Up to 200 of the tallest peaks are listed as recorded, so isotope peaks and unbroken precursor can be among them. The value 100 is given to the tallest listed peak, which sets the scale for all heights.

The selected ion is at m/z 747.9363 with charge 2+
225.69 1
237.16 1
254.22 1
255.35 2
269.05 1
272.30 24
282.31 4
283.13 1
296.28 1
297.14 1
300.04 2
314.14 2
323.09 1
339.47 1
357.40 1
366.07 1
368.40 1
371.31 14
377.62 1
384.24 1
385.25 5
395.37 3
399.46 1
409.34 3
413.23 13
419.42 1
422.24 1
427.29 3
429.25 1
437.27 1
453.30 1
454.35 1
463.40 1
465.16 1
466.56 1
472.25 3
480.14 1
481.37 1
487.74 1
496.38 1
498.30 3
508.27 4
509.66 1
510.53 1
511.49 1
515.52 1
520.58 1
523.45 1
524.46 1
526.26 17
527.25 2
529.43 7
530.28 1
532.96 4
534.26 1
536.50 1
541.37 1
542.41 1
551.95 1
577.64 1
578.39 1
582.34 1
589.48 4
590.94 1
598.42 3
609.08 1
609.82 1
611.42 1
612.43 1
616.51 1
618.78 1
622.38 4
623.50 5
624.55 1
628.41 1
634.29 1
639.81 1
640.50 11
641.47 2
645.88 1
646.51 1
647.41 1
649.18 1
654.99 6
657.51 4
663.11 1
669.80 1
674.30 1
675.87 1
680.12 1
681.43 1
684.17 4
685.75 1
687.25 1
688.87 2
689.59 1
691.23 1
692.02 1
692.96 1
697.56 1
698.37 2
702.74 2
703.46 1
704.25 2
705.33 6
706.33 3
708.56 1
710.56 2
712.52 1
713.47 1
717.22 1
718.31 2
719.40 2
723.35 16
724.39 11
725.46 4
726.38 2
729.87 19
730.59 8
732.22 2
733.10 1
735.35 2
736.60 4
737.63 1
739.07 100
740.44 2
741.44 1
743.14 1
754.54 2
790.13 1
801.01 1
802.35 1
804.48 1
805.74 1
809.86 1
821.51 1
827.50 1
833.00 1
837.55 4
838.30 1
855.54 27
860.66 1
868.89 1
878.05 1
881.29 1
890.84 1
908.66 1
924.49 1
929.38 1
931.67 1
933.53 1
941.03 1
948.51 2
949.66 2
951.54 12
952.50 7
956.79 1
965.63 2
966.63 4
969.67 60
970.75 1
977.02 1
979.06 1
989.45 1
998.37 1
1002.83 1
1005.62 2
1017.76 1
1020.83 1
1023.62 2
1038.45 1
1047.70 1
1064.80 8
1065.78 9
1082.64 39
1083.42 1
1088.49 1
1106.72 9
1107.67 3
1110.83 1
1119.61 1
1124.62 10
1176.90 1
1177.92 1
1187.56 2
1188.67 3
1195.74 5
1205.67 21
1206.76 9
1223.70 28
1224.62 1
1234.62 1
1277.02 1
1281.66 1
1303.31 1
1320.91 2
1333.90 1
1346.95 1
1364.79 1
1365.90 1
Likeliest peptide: VSLIINTPQGTVPR
Posterior probability: 99%
Chemical formula: C66H115N19O20 | Precursor mass error: +1.0 ppm | Matched intensity: 67% | Bonds covered: 11 of 13 | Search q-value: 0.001 | Neutral mass: 1493.858 Da | Residues the ladder does not order: V1-S2, P13-R14
Peak assignments:
y2+ or a3+	272.30
b3-H2O+	282.31
y3+	371.31
a4+	385.25
b4-H2O+	395.37
b4+	413.23
y4+	472.25
a5+	498.30
b5-H2O+	508.27
b5+	526.26
b5+ isotope	527.25
y5+	529.43
y5+ isotope	530.28
y11++	598.42
b6-H2O+	622.38
b6-NH3+	623.50
b6-NH3+ isotope	624.55
b6+	640.50
b6+ isotope	641.47
y12++	654.99
y6+	657.51
b7-H2O+	723.35
y7-H2O+	736.60
y7-H2O+ isotope	737.63
p-H2O++	739.07
y7+	754.54
y8-H2O+	837.55
y8+	855.54
b9-H2O+	948.51
b9-H2O+ isotope	949.66
y9-H2O+	951.54
b9+	966.63
y9+	969.67
y9+ isotope	970.75
y10+	1082.64
b11-H2O+	1106.72
b11+	1124.62
b12-H2O+	1205.67
b12+	1223.70
b12+ isotope	1224.62

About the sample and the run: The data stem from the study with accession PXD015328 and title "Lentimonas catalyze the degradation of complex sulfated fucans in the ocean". Sample conditions: organism: Lentimonas sp; material: cells; extract: soluble proteins, in-gel tryptic digest. The digesting enzyme was trypsin. Recorded with CID fragmentation (instrument: LTQ Orbitrap). Fragment masses are of low resolution, good to about 0.5 m/z.